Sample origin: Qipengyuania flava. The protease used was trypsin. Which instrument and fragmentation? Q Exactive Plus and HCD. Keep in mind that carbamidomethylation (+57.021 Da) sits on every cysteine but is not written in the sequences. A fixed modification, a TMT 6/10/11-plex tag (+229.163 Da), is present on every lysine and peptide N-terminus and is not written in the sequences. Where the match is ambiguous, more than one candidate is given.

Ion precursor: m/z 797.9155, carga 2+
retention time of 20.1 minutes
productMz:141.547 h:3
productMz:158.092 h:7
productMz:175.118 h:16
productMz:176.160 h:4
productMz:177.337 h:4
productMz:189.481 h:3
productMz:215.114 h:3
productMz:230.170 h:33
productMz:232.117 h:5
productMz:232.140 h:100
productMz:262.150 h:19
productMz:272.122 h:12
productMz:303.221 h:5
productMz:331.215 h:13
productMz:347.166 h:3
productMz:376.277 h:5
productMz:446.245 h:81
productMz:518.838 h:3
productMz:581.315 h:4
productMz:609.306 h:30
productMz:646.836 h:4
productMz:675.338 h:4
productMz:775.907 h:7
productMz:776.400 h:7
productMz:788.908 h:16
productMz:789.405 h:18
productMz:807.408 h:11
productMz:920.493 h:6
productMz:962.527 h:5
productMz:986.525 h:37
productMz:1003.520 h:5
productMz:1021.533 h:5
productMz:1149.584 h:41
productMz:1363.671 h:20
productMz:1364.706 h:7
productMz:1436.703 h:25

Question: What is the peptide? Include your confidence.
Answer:
1. TDYPTLTLNDGR (confidence 99%)

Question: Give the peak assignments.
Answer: y2 (232.140), b2 (446.245), y10 (1149.584), y9 (986.525), cleaved tag (230.170), b3 (609.306), b10 (1363.671), p-NH3^2 (789.405), y1 (175.118), p-H2O^2 (788.908), b1 (331.215), b5 (807.408), y1-NH3 (158.092), b6 (920.493), a1 (303.221), b7 (1021.533), b7-H2O (1003.520), y6 (675.338), a3 (581.315), y3 (347.166), y2-NH3 (215.114)